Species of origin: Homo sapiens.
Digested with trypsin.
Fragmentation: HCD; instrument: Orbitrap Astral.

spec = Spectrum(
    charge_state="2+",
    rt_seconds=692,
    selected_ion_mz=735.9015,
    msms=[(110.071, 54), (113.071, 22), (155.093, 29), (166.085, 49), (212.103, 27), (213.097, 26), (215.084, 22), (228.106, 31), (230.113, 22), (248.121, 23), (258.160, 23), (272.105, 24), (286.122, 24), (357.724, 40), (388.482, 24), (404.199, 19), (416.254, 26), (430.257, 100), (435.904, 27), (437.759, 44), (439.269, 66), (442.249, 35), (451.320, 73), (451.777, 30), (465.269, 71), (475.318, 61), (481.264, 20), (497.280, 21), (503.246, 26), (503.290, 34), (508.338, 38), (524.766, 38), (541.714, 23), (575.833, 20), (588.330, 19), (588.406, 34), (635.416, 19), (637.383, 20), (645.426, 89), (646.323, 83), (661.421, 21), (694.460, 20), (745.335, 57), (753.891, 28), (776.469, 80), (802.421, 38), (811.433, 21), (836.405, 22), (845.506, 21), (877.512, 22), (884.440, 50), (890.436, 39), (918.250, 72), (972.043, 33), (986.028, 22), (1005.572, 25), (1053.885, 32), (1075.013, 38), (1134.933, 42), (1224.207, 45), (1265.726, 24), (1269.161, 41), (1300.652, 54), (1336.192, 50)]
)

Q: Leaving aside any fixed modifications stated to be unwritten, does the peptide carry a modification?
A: The answer is yes: a TMTpro tag on the N-terminus.

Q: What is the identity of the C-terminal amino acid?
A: Phenylalanine, written F.

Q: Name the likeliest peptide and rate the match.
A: (tmtpro)-AVIGMTAGATGAF (confident)

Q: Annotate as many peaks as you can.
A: {"y1": 166.09, "b2": 475.32, "b3": 588.41, "b4": 645.43, "b5": 776.47, "b6": 877.51, "b8": 1005.57}

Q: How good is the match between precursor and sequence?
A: m/z calculated: 735.9009. Resulting error: +0.8 ppm.